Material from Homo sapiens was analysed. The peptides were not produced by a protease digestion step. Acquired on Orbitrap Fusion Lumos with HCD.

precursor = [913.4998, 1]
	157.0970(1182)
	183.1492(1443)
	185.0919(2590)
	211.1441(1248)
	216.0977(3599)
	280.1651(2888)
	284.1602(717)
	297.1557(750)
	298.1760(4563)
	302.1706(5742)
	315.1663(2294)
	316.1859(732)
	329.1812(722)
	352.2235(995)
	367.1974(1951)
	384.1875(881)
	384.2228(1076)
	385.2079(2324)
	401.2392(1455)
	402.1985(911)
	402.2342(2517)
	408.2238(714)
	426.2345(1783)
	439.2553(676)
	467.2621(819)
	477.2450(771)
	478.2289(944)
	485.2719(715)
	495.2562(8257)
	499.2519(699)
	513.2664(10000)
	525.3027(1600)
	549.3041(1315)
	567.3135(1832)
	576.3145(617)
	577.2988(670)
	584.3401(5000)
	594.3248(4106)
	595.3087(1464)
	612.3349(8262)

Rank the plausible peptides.
SPISQVPSV
Confidence in the match: 99%
Alternative assignments: none in contention

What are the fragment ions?
302.17: y3 +PSV, 401.24: y4 +V, 185.09: b2 +SP, 298.18: b3 +I, 385.21: b4 +S, 513.27: b5 +Q, 612.33: b6 +V, 284.16: y3-H2O, 367.20: b4-H2O, 495.26: b5-H2O, 594.32: b6-H2O, 595.31: b6-NH3, 157.10: a2, 485.27: a5, 584.34: a6, 183.15: internal PI-CO, 211.14: internal PI, 216.10: internal SQ, 297.16: internal SQV-H2O, 315.17: internal SQV, 329.18: internal ISQ, 426.23: internal PISQ, 525.30: internal PISQV